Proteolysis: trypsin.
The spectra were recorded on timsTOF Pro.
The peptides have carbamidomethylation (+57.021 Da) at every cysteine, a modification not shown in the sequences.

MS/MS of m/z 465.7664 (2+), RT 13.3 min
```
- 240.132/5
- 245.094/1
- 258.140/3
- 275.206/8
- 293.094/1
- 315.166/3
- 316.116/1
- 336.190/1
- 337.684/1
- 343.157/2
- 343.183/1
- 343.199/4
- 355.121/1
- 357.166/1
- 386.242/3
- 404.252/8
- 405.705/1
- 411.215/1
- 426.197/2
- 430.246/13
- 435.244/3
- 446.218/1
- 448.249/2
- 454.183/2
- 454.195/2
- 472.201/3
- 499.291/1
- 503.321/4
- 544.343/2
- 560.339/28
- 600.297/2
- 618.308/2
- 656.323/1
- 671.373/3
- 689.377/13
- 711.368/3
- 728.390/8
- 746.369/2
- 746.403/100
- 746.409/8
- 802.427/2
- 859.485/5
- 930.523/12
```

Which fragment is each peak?
y7+ 746.403, y5+ 560.339, y6+ 689.377, y8++ 430.246, prec+ 930.523, y7-H2O+ 728.390, y2+ 275.206, y3+ 404.252, y8+ 859.485, y4+ 503.321, y3-H2O+ 386.242, y6-H2O+ 671.373, y6-H2O++ 336.190, b7+ 656.323

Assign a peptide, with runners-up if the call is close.
ALGEGVEKK
Posterior probability: 99%